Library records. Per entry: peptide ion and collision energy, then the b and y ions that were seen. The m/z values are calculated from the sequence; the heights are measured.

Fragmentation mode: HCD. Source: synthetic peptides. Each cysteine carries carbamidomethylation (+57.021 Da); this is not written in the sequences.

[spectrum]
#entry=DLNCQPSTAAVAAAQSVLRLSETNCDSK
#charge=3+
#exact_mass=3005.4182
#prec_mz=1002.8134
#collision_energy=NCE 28
mass/charge	relative abundance	assignment
147.113	4	y_1
229.118	17	b_2
234.145	9	y_2
343.161	13	b_3
503.192	15	b_4
509.202	4	y_4
631.250	4	b_5
724.293	4	y_6
889.939	3	y_16++
925.457	19	y_17++
974.991	7	y_18++
1010.510	11	y_19++
1046.029	12	y_20++
1096.552	7	y_21++
1140.068	8	y_22++
1188.595	100	y_23++
1209.553	5	y_10
1252.624	8	y_24++
1332.639	4	y_25++
1707.833	4	y_15
1849.907	4	y_17

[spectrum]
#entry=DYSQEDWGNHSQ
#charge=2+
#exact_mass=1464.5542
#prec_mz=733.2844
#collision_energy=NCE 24
mass/charge	relative abundance	assignment
147.076	17	y_1
234.108	11	y_2
279.098	58	b_2
366.130	24	b_3
371.167	16	y_3
485.210	17	y_4
494.188	12	b_4
542.232	100	y_5
550.723	19	y_9++
594.239	80	y_10++
623.231	27	b_5
675.771	6	y_11++
728.311	55	y_6
738.258	18	b_6
843.338	76	y_7
924.337	16	b_7
972.381	88	y_8
981.358	3	b_8
1100.439	22	y_9
1187.471	47	y_10
1232.460	4	b_10
1319.492	4	b_11

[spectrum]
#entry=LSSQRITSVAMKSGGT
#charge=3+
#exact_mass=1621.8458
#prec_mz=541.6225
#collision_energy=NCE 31
mass/charge	relative abundance	assignment
120.066	40	y_1
201.123	43	b_2
393.727	7	b_7++
437.243	5	b_8++
449.235	28	y_5
572.315	12	b_5
580.276	32	y_6
604.327	8	y_12++
651.313	59	y_7
668.356	10	y_13++
711.872	74	y_14++
750.381	11	y_8
752.401	6	b_15++
755.388	100	y_15++
786.447	6	b_7
837.413	13	y_9
873.479	17	b_8

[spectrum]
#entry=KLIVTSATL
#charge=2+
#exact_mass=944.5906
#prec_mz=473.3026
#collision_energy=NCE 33
mass/charge	relative abundance	assignment
132.102	100	y_1
233.150	87	y_2
242.186	9	b_2
355.270	24	b_3
391.219	1	y_4
407.755	3	b_8++
454.339	27	b_4
492.266	1	y_5
555.386	12	b_5
591.335	1	y_6
642.419	21	b_6
713.456	45	b_7
814.503	16	b_8

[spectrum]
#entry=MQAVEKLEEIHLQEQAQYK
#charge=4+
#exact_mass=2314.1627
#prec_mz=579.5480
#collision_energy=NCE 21
mass/charge	relative abundance	assignment
147.113	1	y_1
260.106	25	b_2
310.176	1	y_2
331.143	4	b_3
430.212	1	b_4
436.892	1	b_11+++
465.242	1	b_8++
474.587	1	b_12+++
504.261	2	y_8++
509.272	1	y_4
517.273	1	b_13+++
529.763	1	b_9++
543.614	3	y_13+++
559.254	1	b_5
560.287	1	b_14+++
572.791	1	y_9++
586.305	1	b_10++
586.312	1	y_14+++
629.327	8	y_15+++
629.333	8	y_10++
637.330	1	y_5
654.834	2	b_11++
662.349	11	y_16+++
686.029	100	y_17+++
693.854	2	y_11++
711.376	1	b_12++
723.693	7	b_18+++
728.715	27	y_18+++
758.376	3	y_12++
766.373	2	y_6
814.918	2	y_13++
894.432	1	y_7
943.486	1	y_15++
1007.516	1	y_8